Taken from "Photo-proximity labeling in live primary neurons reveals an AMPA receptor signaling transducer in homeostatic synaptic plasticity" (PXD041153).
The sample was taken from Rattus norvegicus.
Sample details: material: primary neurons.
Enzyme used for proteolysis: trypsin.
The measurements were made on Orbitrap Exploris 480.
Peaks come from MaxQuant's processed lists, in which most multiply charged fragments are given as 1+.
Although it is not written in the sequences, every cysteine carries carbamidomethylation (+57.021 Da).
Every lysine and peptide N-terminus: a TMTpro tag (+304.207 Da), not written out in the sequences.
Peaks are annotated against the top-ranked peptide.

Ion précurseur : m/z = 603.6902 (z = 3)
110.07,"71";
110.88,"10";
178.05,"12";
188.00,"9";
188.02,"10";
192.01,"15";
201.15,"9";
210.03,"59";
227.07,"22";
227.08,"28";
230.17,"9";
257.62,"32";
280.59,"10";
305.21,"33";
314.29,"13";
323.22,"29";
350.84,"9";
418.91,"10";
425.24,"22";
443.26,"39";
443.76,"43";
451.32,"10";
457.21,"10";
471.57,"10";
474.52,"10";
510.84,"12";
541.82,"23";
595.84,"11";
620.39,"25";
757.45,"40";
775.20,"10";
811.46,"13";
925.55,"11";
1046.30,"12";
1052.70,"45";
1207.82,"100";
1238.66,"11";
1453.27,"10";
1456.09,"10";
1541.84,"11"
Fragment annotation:
- y1+, 451.32
- y4+, 811.46
- b3+, 620.39
- b4+, 757.45
- b5++, 443.26
- imm(H), 110.07
- tag ion, 305.21
- b5++ isotope, 443.76
Best match: TTIHQLTMQK (prob. 98%)
Mass error: +0.7 ppm
Share of listed intensity explained: 31%
Protein's organism: Rattus norvegicus
Measured neutral mass: 1808.049 Da